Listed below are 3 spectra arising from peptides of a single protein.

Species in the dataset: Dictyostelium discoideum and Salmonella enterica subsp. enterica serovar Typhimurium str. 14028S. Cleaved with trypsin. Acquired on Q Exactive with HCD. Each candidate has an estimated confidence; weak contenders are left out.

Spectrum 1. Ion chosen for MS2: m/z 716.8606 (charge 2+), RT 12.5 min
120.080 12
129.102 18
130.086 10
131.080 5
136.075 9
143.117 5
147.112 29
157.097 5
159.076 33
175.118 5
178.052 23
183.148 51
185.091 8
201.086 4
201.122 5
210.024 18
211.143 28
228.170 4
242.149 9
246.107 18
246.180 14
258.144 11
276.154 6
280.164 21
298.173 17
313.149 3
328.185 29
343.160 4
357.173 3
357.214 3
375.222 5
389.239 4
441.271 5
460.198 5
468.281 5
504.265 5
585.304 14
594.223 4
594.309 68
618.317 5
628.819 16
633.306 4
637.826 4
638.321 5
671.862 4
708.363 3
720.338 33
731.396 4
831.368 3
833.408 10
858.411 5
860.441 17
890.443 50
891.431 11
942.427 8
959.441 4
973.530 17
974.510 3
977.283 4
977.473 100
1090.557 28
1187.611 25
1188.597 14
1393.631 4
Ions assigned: 147.112 [y1 +K]; 246.180 [y2 +V]; 375.222 [y3 +E]; 504.265 [y4 +E]; 633.306 [y5 +E]; 720.338 [y6 +S]; 890.443 [y8 +GL]; 977.473 [y9 +S]; 1090.557 [y10 +L]; 1187.611 [y11 +P]; 594.309 [y11^2]; 637.826 [y12^2 +S]; 159.076 [b2 +TG]; 246.107 [b3 +S]; 343.160 [b4 +P]; 129.102 [y1-H2O]; 130.086 [y1-NH3]; 228.170 [y2-H2O]; 357.214 [y3-H2O]; 585.304 [y11-H2O^2]; 628.819 [y12-H2O^2]; 131.080 [a2]; 157.097 [int SP-CO]; 183.148 [int PL-CO]; 185.091 [int SP]; 201.122 [int LS]; 211.143 [int PL]; 258.144 [int LSG]; 280.164 [int SPL-H2O]; 298.173 [int SPL]; 468.281 [int PLSGL]
Peptide call: TGSPLSGLSEEEVK
Confidence: 0.99

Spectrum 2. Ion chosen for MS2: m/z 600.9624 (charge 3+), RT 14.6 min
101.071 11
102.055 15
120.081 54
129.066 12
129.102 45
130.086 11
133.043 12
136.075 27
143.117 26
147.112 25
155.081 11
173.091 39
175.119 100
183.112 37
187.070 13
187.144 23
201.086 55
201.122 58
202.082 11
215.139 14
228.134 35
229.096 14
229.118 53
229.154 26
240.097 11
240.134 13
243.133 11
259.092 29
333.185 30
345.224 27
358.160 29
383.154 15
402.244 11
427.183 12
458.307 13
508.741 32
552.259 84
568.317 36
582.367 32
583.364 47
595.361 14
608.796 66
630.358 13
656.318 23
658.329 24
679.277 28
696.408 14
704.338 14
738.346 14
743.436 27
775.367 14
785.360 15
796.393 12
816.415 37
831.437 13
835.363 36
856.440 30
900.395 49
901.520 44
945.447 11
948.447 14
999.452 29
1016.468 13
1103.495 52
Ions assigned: 175.119 [y1 +R]; 345.224 [y3 +AV]; 458.307 [y4 +L]; 595.361 [y5 +H]; 696.408 [y6 +T]; 856.440 [y7 +C[Carbamidomethyl]]; 1016.468 [y8 +C[Carbamidomethyl]]; 508.741 [y8^2]; 1103.495 [y9 +S]; 552.259 [y9^2]; 608.796 [y10^2 +L]; 658.329 [y11^2 +V]; 129.066 [b2 +GA]; 228.134 [b3 +V]; 945.447 [b9]; 999.452 [y8-NH3]; 101.071 [a2]; 358.160 [int VEE]; 102.055 [immonium E]; 133.043 [immonium C(cam)]
Peptide call: GAVEEVLSC[Carbamidomethyl]C[Carbamidomethyl]THLAVR
Confidence: 0.99

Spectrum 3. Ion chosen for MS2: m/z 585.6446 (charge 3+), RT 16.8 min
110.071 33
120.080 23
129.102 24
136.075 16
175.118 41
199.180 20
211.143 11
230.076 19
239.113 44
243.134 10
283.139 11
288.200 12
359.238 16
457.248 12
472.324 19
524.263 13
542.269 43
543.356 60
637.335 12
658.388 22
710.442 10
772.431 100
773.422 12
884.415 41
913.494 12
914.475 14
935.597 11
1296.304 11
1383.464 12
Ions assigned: 175.118 [y1 +R]; 288.200 [y2 +L]; 359.238 [y3 +A]; 472.324 [y4 +L]; 543.356 [y5 +A]; 658.388 [y6 +D]; 772.431 [y7 +N]; 239.113 [b2 +HT]; 542.269 [b5 +VGF]; 884.415 [b9]; 524.263 [b5-H2O]; 637.335 [b6-H2O]; 230.076 [int ND]; 110.071 [immonium H]; 120.080 [immonium F]
Peptide call: HTVGFLGDGVNDALALR
Confidence: 0.99

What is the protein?
Magnesium-transporting ATPase, P-type 1 (DDB_G0268810, Q55EN7, Dictyostelium discoideum).

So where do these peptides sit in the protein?
TGSPLSGLSEEEVK (84-97), GAVEEVLSCCTHLAVR (519-534), HTVGFLGDGVNDALALR (689-705).

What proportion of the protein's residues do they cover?
47 out of 954 residues (5%).